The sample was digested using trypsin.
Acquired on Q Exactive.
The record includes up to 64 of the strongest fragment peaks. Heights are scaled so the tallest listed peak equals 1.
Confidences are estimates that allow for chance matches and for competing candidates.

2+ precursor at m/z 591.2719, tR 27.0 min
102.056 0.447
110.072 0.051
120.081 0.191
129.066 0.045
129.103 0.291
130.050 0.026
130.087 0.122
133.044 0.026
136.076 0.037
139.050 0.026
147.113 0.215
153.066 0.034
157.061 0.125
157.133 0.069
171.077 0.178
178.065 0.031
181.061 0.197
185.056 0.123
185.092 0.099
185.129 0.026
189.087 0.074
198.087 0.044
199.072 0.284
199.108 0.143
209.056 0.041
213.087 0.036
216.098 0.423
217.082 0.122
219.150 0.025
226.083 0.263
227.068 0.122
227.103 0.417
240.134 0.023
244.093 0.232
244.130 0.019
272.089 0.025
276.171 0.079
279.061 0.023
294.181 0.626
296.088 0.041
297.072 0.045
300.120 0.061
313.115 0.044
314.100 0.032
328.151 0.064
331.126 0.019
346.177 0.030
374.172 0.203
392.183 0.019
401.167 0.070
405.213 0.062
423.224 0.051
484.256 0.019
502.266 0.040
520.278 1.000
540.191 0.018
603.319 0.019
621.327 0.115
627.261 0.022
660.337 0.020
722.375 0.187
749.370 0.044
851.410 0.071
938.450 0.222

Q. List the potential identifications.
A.
#1 NESETTPEFK - 99%

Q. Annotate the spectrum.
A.
102.056,imm(E)
120.081,imm(F)
129.103,y1-H2O
130.087,y1-NH3
147.113,y1
189.087,ES-CO internal
199.072,ES-H2O internal
199.108,TP internal
216.098,a2
217.082,ES internal
226.083,b2-H2O
227.068,b2-NH3
227.103,PE internal
244.093,b2
276.171,y2-H2O
294.181,y2
313.115,b3-H2O
314.100,b3-NH3
328.151,TPE internal
331.126,b3
374.172,PEF internal
405.213,y3-H2O
423.224,y3
502.266,y4-H2O
520.278,y4
603.319,y5-H2O
621.327,y5
722.375,y6
851.410,y7
938.450,y8

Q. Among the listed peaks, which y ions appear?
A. y1, y2, y3, y4, y5, y6, y7 and y8.